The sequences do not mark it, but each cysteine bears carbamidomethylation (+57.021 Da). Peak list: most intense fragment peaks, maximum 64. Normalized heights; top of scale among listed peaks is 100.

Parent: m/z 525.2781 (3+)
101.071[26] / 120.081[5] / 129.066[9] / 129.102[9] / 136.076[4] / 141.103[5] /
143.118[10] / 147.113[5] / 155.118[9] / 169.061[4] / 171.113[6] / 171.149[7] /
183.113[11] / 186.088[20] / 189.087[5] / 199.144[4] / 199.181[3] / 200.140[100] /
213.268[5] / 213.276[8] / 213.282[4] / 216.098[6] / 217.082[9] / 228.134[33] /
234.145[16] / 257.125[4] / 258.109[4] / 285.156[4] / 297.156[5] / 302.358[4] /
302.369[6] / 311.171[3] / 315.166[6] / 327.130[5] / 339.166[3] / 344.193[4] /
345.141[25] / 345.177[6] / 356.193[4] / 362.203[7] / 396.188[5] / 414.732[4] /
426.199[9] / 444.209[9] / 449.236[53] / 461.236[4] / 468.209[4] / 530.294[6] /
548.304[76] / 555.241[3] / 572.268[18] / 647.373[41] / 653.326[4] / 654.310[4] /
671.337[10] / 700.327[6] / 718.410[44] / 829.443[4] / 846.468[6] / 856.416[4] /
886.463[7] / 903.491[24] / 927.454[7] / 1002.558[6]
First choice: NISEQVGQAVVSQSK [99%]
Modifications: none; Calculated mass: 1572.8107 Da; Share of listed intensity explained: 87%; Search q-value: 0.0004; Observed mass: 1572.812 Da
Fragment ions: 101.071 (Q immonium); 129.102 (y1-18); 143.118 (internal-AV-28); 147.113 (y1); 171.113 (internal-AV); 171.149 (internal-VV-28); 186.088 (internal-GQ); 189.087 (internal-SE-28); 199.144 (internal-VV); 200.140 (a2); 216.098 (internal-SQ); 217.082 (internal-SE); 228.134 (b2); 234.145 (y2); 257.125 (internal-GQA); 258.109 (internal-EQ); 285.156 (internal-QVG); 297.156 (b3-18); 315.166 (b3); 327.130 (internal-SEQ-18); 344.193 (y3-18); 345.141 (internal-SEQ); 345.177 (y3-17); 356.193 (internal-VGQA); 362.203 (y3); 414.732 (y8-18(2+)); 426.199 (b4-18); 444.209 (b4); 449.236 (y4); 530.294 (y5-18); 548.304 (y5); 555.241 (b5-17); 572.268 (b5); 647.373 (y6); 653.326 (b6-18); 654.310 (b6-17); 671.337 (b6); 718.410 (y7); 829.443 (y8-17); 846.468 (y8); 856.416 (b8); 886.463 (y9-17); 903.491 (y9); 927.454 (b9); 1002.558 (y10)

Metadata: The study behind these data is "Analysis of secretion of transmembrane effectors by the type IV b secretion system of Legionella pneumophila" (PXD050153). Derived from Legionella pneumophila. Digestion protease: trypsin. Fragmentation was carried out by HCD, with Q Exactive as the instrument.